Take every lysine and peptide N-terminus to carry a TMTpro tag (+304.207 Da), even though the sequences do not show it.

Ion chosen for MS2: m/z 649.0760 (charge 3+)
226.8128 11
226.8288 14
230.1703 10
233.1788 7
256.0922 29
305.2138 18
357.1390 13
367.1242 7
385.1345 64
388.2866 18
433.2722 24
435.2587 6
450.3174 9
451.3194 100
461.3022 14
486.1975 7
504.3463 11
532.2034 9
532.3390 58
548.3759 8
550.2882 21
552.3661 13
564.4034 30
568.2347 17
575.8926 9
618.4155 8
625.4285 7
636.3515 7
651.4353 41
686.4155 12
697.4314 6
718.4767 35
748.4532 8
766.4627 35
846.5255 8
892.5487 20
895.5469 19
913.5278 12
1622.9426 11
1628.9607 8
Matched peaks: y1 +K = 451.32, y2 +T = 552.37, b3 +SIL = 618.42, b5 +ID = 846.53, b7++ +KN(deam) = 697.43, tag ion = 305.21
Best hit: SILIDKN(deam)TK
ID confidence: near certain, 98%
PTMs: deamidation on N7
Formula: C69[13C]21H156N14[15N]6O25
Calculated monoisotopic mass: 1944.2077 Da
Explained intensity: 20%
Bonds covered: 4 of 8
Residues whose order the peaks leave open: S1-L3, I4-D5, K6-N7

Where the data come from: The protease used was trypsin. The instrument in this experiment was Orbitrap Fusion Lumos.